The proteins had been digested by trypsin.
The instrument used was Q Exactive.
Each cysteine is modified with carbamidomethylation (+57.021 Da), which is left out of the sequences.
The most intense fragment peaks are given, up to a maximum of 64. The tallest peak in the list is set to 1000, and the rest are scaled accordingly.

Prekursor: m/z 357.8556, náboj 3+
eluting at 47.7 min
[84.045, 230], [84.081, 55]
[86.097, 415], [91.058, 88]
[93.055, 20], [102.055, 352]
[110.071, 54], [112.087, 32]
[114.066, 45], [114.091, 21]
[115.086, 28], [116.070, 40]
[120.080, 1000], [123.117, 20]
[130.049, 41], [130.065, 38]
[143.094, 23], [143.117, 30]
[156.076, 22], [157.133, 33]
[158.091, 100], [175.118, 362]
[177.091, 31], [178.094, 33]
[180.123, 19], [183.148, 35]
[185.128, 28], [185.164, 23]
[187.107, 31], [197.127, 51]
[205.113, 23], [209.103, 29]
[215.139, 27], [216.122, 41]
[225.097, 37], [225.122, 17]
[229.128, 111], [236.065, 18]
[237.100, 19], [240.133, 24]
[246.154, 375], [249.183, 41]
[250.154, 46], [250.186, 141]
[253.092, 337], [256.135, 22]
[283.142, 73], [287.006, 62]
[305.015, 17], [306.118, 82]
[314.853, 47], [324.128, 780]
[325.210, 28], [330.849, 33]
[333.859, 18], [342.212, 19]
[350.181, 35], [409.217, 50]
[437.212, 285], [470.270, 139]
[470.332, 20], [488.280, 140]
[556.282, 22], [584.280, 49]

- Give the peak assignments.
    84.045 Imm-E-H2O
  86.097 Imm-L/I
  102.055 Imm-E
  110.071 Imm-H
  112.087 Imm-R-NH3
  120.080 Imm-F
  157.133 internal AL-CO
  158.091 y1-NH3
  175.118 y1
  180.123 y3++
  185.128 internal AL
  209.103 internal HA
  225.097 a2
  229.128 y2-NH3
  246.154 y2
  253.092 b2
  306.118 b3-H2O
  324.128 b3
  342.212 y3-NH3
  409.217 a4
  437.212 b4
  470.270 y4-H2O
  488.280 y4
  556.282 a5
  584.280 b5

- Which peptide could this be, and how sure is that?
  DHALFELAR
Confidence: firm, 99%

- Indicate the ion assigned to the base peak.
  m/z 120.080: Imm-F, the immonium ion of phenylalanine.

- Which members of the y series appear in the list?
  y1, y2, y3 and y4.

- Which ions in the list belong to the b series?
  b2, b3, b4 and b5.